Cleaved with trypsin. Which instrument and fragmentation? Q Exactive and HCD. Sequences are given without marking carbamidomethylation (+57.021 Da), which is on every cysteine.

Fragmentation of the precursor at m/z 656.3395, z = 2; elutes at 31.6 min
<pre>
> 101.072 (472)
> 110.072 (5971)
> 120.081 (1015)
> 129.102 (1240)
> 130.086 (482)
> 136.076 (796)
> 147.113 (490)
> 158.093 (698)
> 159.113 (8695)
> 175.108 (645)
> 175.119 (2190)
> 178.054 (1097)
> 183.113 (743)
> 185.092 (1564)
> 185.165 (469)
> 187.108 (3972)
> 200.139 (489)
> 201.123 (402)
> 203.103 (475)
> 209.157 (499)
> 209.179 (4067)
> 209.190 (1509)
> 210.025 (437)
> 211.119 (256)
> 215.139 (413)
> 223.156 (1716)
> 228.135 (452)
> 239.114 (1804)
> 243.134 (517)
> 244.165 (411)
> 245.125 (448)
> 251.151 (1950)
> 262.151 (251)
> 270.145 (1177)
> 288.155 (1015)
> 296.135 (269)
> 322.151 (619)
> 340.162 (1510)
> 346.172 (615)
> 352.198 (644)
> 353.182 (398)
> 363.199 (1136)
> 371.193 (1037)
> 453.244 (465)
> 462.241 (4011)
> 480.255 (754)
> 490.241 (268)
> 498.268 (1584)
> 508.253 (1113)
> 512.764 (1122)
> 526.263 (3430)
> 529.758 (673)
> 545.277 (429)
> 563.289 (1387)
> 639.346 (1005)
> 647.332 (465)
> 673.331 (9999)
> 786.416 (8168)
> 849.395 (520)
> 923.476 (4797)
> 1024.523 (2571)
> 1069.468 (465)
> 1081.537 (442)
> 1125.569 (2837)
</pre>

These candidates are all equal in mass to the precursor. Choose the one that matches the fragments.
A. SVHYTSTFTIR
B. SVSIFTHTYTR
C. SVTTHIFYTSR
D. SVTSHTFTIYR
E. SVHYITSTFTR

C

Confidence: 0.99
What each peak is:
imm H: 110.072
imm F: 120.081
imm Y: 136.076
y1-NH3: 158.093
a2: 159.113
int(TT-CO): 175.108
y1: 175.119
int(VT-H2O): 183.113
int(TT-H2O): 185.092
b2: 187.108
int(VT): 201.123
int(TT): 203.103
int(TH-CO): 211.119
int(HI-CO): 223.156
int(TH): 239.114
y2-NH3: 245.125
int(HI): 251.151
y2: 262.151
b3-H2O: 270.145
b3: 288.155
int(TTH-H2O): 322.151
int(TTH): 340.162
y3-NH3: 346.172
int(THI): 352.198
y3: 363.199
b4-H2O: 371.193
int(TTHI): 453.244
y7++: 462.241
a5: 498.268
b5-H2O: 508.253
y8++: 512.764
b5: 526.263
y9++: 563.289
b6: 639.346
p-H2O++: 647.332
y5: 673.331
b7: 786.416
y7: 923.476
y8: 1024.523
y9: 1125.569